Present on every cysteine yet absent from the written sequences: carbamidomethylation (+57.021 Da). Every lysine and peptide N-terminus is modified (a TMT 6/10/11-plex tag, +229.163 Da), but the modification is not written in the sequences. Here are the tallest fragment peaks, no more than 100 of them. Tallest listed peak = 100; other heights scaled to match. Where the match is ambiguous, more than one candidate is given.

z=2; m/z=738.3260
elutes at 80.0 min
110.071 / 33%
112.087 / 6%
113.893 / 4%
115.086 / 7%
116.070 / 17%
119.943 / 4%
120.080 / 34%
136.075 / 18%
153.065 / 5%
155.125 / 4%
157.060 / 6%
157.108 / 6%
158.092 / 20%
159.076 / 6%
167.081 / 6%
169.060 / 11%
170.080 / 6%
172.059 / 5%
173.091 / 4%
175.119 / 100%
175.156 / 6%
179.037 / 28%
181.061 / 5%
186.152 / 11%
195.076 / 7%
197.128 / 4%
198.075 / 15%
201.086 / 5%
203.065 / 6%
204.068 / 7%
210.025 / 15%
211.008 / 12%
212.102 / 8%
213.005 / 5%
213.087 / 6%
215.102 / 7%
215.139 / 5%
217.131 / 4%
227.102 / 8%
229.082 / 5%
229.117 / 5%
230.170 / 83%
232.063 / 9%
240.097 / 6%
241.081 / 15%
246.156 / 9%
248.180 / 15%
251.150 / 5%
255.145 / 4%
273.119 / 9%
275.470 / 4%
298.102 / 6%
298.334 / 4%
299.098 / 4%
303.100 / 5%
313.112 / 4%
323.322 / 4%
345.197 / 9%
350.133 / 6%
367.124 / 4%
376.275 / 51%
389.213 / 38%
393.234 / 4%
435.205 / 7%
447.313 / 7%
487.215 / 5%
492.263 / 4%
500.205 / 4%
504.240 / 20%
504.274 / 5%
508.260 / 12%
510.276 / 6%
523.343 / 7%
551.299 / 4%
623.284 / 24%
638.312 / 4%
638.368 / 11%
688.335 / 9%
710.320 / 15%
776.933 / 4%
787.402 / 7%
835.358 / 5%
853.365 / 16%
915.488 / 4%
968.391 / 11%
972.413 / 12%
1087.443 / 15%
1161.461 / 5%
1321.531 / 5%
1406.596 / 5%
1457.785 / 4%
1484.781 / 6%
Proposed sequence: YDDSFDDVDR
Chance of being right: 0.99
PTMs: only the fixed ones
Formula: C60[13C]4H91N14[15N]O25
Monoisotopic mass: 1474.6415 Da
Share of listed intensity explained: 45%
Cleavages seen: 7 of 9
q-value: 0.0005
Observed mass: 1474.637 Da
Residues whose order the peaks leave open: F5-D6, V8-D9
Fragment assignments: 175.119: y1; 230.170: cleaved tag; 389.213: y3; 120.080: immonium F; 623.284: b3; 158.092: y1-17; 504.240: y4; 136.075: immonium Y; 853.365: y7; 710.320: b4; 1087.443: b7; 508.260: b2; 972.413: b6; 968.391: y8; 273.119: y2-17; 157.108: y1-18; 350.133: internal DSF; 112.087: immonium R-17; 835.358: y7-18; 487.215: y4-17; 393.234: b1

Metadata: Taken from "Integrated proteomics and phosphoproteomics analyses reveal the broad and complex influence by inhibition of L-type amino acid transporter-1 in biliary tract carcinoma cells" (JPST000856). The sample was prepared from Homo sapiens. Sample conditions: strain: KKU-055; material: biliary tract cancer cells; extract: whole proteome. The peptides result from digestion with trypsin. For these measurements the instrument was Q Exactive.